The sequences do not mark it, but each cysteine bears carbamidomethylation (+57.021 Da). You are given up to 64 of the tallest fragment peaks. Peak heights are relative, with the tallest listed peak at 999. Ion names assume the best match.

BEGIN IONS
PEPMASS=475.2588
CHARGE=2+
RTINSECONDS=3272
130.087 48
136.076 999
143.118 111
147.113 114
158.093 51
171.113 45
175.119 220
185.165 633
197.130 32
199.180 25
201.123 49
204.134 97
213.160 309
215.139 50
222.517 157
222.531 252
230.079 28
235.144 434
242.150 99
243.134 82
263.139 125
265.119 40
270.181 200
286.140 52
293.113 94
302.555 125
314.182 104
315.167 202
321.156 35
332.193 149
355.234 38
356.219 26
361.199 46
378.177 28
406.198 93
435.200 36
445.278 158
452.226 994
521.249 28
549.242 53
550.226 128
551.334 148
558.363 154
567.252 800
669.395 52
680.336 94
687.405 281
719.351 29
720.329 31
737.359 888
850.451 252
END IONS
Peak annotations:
| m/z | ion |
|---|---|
| 136.076 | Y immonium |
| 143.118 | LG-CO internal |
| 158.093 | y1-NH3 |
| 171.113 | LG internal |
| 175.119 | y1 |
| 185.165 | a2 |
| 213.160 | b2 |
| 230.079 | DGG internal |
| 270.181 | b3 |
| 286.140 | GID internal |
| 321.156 | y2-NH3 |
| 378.177 | y3-NH3 |
| 435.200 | y4-NH3 |
| 452.226 | y4 |
| 549.242 | y5-H2O |
| 550.226 | y5-NH3 |
| 567.252 | y5 |
| 680.336 | y6 |
| 719.351 | y7-H2O |
| 720.329 | y7-NH3 |
| 737.359 | y7 |
Plausible peptides:
1) VLGIDGGYR, probability 99%
Chemical formula: C42H68N12O13
Calculated monoisotopic mass: 948.5029 Da
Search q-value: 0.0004
Source protein: ATP-dependent 6-phosphofructokinase (PFK, A0A151TST4)
Taxon: Cajanus cajan

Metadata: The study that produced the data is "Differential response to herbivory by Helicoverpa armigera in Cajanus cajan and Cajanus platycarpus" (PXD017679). organism=Cajanus cajan. Leaf protein extraction, FASP digestion with trypsin, C18 stage-tip cleanup, LC-MS/MS on Q Exactive HF. Recorded for this sample: material: leaf. Proteins were subjected to digestion with trypsin. The mass spectrometer used for acquisition was Q Exactive HF.